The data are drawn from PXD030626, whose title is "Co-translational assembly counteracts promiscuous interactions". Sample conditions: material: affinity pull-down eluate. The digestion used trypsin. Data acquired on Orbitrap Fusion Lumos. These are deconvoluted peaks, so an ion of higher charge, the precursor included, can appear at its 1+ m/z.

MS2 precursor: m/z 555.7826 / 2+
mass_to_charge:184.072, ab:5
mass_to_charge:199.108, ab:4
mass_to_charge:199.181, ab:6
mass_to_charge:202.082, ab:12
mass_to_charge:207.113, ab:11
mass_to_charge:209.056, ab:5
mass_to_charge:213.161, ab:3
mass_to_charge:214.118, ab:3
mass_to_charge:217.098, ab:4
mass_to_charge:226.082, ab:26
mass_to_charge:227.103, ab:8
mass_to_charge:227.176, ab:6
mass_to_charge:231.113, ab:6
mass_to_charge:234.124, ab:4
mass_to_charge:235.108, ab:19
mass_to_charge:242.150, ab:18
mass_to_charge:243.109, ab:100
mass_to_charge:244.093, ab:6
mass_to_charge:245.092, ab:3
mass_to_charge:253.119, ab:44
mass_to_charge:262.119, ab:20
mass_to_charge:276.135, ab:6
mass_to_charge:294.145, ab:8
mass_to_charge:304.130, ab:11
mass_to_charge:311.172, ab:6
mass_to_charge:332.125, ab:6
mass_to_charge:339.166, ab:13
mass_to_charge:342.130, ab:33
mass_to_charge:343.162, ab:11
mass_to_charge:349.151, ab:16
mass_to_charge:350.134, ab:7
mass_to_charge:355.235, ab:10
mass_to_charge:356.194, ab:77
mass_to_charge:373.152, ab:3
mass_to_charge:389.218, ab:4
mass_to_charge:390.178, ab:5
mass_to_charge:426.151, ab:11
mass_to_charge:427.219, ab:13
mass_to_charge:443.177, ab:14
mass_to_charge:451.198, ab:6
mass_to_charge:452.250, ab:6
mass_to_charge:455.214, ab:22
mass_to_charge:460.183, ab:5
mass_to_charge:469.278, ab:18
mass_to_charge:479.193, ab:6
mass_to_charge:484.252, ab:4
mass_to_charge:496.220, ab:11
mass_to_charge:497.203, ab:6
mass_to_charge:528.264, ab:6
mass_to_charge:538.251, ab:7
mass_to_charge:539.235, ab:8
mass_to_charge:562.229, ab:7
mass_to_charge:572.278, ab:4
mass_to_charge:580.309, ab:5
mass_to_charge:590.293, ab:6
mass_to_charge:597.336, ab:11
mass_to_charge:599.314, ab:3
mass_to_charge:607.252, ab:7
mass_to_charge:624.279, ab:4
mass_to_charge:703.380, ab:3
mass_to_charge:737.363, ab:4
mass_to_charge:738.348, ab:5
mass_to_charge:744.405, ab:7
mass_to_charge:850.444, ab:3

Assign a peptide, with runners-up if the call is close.
NQILQFNSF
Estimated confidence: high

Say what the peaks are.
  253.119 y2
  243.109 b2
  356.194 b3
  469.278 b4
  597.336 b5
  744.405 b6
  235.108 y2-H2O
  349.151 y3-H2O
  350.134 y3-NH3
  496.220 y4-H2O
  497.203 y4-NH3
  624.279 y5-H2O
  737.363 y6-H2O
  738.348 y6-NH3
  850.444 y7-H2O
  226.082 b2-NH3
  339.166 b3-NH3
  452.250 b4-NH3
  580.309 b5-NH3
  184.072 internal NS-H2O
  199.181 internal IL-CO
  202.082 internal NS
  227.176 internal IL
  234.124 internal FN-CO
  242.150 internal QI
  262.119 internal FN
  276.135 internal QF
  355.235 internal QIL
  389.218 internal LQF
  390.178 internal QFN

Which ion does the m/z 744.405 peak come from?
mz=744.405; ion=b6; description=the first 6 residues (NQILQF), charge 1+

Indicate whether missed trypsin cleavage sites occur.
Count: 0.

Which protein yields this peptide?
Nucleoporin NUP82 (NUP82, P40368), residues 636 to 644.